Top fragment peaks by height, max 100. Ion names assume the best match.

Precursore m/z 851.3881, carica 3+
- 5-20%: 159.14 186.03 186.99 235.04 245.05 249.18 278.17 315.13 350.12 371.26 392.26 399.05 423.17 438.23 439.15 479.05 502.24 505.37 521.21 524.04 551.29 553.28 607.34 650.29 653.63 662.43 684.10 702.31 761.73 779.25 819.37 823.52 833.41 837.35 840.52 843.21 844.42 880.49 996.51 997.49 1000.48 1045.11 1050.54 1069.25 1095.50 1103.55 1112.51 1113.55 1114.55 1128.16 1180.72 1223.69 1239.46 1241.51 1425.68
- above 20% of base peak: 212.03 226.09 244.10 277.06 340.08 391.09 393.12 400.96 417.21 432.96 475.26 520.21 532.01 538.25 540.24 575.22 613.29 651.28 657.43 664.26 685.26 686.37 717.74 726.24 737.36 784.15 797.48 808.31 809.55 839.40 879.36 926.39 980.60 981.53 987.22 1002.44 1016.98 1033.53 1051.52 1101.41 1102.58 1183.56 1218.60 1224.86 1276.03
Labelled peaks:
- y5+, 613.29
- y7+, 797.48
- y8+, 926.39
- y9+, 997.49
- y10+, 1112.51
- y14++, 784.15
- b4+, 423.17
- b4++, 212.03
- b5+, 538.25
- b6+, 685.26
- b8+, 839.40
- b10+, 1101.41
- b10++, 551.29
- y10-NH3+, 1095.50
- b5-H2O+, 520.21
- y6+ or y13++, 726.24
- b5-H2O+ 13C, 521.21
- b6+ 13C, 686.37
Possible peptides:
#1 [Formyl]-GSIHDFPGFDPNQDAEALYTAMK (85%)
Modified residues: formylation on the N-terminus
Molecular formula: C113H162N28O38S
Monoisotopic mass: 2551.1326 Da
Precursor mass error: +3.9 ppm
Backbone bonds with an ion: 11 of 22
From protein: Annexin A6 (ANXA6, P08133)
Location: 12-34
Taxon: Homo sapiens

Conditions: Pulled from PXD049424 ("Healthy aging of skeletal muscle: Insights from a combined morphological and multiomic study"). Source species: Homo sapiens. Recorded for this sample: material: skeletal muscle biopsy; clinical group: healthy (no neuromuscular disorder); extract: whole tissue protein lysate, tryptic digest. The proteins were cleaved with trypsin. Acquired on Orbitrap Fusion Lumos with HCD. Fragment tolerance: 0.5 m/z.